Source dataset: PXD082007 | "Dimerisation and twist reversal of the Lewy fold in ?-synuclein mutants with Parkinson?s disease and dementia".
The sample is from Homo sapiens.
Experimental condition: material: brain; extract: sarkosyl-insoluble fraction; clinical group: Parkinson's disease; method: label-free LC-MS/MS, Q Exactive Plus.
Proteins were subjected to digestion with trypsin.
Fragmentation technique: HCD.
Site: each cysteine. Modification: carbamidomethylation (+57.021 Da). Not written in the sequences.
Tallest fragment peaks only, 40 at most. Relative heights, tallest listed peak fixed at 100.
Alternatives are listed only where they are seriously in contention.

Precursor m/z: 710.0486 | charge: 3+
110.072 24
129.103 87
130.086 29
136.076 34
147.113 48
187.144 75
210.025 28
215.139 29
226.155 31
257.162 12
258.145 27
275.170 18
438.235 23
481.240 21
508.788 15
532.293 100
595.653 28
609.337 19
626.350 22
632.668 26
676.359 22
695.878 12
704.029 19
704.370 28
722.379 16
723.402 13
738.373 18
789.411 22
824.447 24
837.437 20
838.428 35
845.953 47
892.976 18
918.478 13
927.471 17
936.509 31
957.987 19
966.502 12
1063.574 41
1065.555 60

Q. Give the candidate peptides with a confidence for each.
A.
- TLEHKEVVEPKDTAIYQK (99%)

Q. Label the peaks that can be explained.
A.
532.293,y9++
129.103,y1-H2O+
187.144,a2+
1065.555,b9+
147.113,y1+
845.953,b15++
1063.574,y9+
838.428,y7+
136.076,immonium Y
936.509,b8+
226.155,int(PK)
215.139,b2+
130.086,y1-NH3+
595.653,y15+++
704.370,precursor-NH3+++
258.145,y2-NH3+
824.447,y14++
110.072,immonium H
438.235,y3+
626.350,int(PKDTAI)
676.359,y17+++
789.411,b14++
481.240,b4+
837.437,b7+
609.337,b5+
892.976,y15++
738.373,b6+
275.170,y2+
927.471,b16++
723.402,y6+
918.478,b16-H2O++
257.162,y2-H2O+
695.878,y12++